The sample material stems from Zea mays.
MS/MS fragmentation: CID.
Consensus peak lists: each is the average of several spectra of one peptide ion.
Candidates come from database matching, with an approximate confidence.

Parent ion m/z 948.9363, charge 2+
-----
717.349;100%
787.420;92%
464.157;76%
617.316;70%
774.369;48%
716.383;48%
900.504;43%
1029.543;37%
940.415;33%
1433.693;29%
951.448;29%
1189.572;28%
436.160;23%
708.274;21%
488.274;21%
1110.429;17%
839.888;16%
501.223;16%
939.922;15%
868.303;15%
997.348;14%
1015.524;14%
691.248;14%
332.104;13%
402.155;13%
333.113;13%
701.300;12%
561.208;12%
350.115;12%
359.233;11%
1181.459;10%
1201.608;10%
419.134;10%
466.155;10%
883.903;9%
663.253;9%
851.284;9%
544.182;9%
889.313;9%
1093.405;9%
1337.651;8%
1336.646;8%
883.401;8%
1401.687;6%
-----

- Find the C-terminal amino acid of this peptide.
  Arginine (R)

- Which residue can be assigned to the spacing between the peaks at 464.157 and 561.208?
  The observed gap, 97.051, agrees with the residue mass of proline (P), 97.053.

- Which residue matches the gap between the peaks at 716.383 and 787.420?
  The gap amounts to 71.037; the matching residue is alanine (A) at residue mass 71.037.

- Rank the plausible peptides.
  MSMNPFC[Carbamidomethyl]EIAVEEALR [firm, 99%]

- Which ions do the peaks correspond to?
  b3-H2O 332.10; int(SMN) 333.11; b3 350.12; y3 359.23; a4 436.16; b4 464.16; y4 488.27; b5-NH3 544.18; b5 561.21; y5 617.32; b6-NH3 691.25; b6 708.27; y6 716.38; y12++ 717.35; y13++ 774.37; y7 787.42; y14++ 839.89; b7-NH3 851.28; b7 868.30; y15++ 883.40; y15++ M+1 883.90; y8 900.50; precursor-H2O++ 939.92; precursor-NH3++ 940.42; b8 997.35; y9 1029.54; b9-NH3 1093.41; b9 1110.43; b10 1181.46; y10 1189.57; y11 1336.65; y11 M+1 1337.65; y12 1433.69

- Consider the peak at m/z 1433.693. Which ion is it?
  Identity of m/z 1433.693: y12 - the last 12 residues (PFCEIAVEEALR), charge 1+.